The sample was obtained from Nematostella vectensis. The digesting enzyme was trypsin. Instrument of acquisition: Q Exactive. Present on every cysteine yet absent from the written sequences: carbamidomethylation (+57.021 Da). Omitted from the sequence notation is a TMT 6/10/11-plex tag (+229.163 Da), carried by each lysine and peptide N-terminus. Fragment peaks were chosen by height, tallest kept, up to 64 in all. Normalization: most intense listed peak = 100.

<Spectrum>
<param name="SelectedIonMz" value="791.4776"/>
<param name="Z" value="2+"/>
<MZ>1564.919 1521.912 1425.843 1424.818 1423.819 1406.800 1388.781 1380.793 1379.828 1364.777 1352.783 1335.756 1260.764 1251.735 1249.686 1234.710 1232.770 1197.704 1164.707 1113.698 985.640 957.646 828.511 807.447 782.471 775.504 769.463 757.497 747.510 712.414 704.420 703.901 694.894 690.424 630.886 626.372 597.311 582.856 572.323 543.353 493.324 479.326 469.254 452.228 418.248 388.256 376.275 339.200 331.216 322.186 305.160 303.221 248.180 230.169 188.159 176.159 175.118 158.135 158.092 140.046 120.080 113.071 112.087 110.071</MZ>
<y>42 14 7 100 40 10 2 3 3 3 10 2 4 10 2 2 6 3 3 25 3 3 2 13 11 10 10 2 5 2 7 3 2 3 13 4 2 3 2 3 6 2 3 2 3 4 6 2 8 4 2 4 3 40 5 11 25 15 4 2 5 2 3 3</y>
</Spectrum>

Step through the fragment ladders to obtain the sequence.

The precursor has m/z 791.4776 and charge 2+, which gives a neutral mass of 1580.941 Da.

y series, reading in from the C-terminus, initial value water plus a proton (19.018):
y1 175.118: +156.100 = R
y2 322.186: +147.068 = F
y3 469.254: +147.068 = F
y4 597.311: +128.057 = Q
y6 807.447: +210.136 = a gap that could be L/I + P
y7 1164.707: +357.260 = K(+229.16)
y8 1251.735: +87.028 = S
Subtract the last y ion from the whole peptide (MH+): 330.21 = T with the terminal +229.16

The b series is read from the N-terminus and starts from a proton (1.007):
b1 331.216: +330.209 = T with the terminal +229.16
b2 418.248: +87.032 = S
b3 775.504: +357.256 = K(+229.16)
b5 985.640: +210.136 = a gap that could be L/I + P
b6 1113.698: +128.058 = Q
b7 1260.764: +147.066 = F
Mass difference, last b ion to MH+ minus H2O: 303.17 = a gap that could be F + R

So far the sequence reads TSK{210.136}QFFR, with masses in place of the unread parts.

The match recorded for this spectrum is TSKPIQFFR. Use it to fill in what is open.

Gap 210.136 -> PI (210.137)
Its calculated mass is 1580.944 Da, and the precursor gives 1580.941.

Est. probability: 99%
Peak annotations: imm. R-NH3 112.087 | imm. F 120.080 | y1-NH3 158.092 | y1 175.118 | whole tag 230.169 | a1 303.221 | y2-NH3 305.160 | y2 322.186 | b1 331.216 | internal-PIQ 339.200 | b2 418.248 | y3-NH3 452.228 | y3 469.254 | b5++ 493.324 | y7++ 582.856 | y4 597.311 | y8++ 626.372 | b7++ 630.886 | b8++ 704.420 | a3 747.510 | b3-H2O 757.497 | b3 775.504 | precursor-H2O++ 782.471 | y6 807.447 | a5 957.646 | b5 985.640 | b6 1113.698 | y7 1164.707 | a7 1232.770 | y8-NH3 1234.710 | y8 1251.735 | b7 1260.764